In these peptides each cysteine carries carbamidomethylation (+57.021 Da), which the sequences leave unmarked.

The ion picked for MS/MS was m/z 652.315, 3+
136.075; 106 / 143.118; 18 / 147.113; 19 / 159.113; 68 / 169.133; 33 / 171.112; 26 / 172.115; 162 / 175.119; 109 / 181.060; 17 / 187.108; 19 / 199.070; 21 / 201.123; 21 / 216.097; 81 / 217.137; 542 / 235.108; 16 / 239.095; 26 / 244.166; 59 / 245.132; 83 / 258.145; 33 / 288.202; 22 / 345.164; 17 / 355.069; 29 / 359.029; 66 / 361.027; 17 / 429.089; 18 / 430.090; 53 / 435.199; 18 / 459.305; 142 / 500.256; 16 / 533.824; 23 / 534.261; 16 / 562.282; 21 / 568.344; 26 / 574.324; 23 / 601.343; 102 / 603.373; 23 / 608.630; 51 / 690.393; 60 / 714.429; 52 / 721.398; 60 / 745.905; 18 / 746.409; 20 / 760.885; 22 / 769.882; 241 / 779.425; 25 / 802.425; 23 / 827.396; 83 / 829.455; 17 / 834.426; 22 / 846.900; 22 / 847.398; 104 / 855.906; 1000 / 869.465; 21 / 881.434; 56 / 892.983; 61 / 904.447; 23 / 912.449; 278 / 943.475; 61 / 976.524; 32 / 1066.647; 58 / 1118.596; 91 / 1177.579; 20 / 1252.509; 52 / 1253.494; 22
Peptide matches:
1. MLGN[Deamidated]GRLEAMCFDGVKR (firm, 99%)
Molecular formula: C81H135N25O25S3
Backbone bonds with an ion: 9 of 16
Protein match: Eukaryotic translation initiation factor 1A, X-chromosomal (EIF1AX, P47813)
Position in protein: 41-57
Taxon: Homo sapiens
Neutral mass: 1953.923 Da
Peak assignments:
  143.118 internal LG-CO
  171.112 internal LG
  175.119 y1
  217.137 a2
  245.132 b2
  459.305 y4
  721.398 y6
  760.885 y13-H2O^2
  769.882 y13^2
  827.396 y14^2
  846.900 y15-H2O^2
  847.398 y15-NH3^2
  855.906 y15^2
  881.434 y7
  912.449 y16^2
  943.475 b9

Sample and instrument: Sample species: Homo sapiens. The sample: strain: HEK293T; material: cells. The sample was digested using trypsin. Ions fragmented via HCD.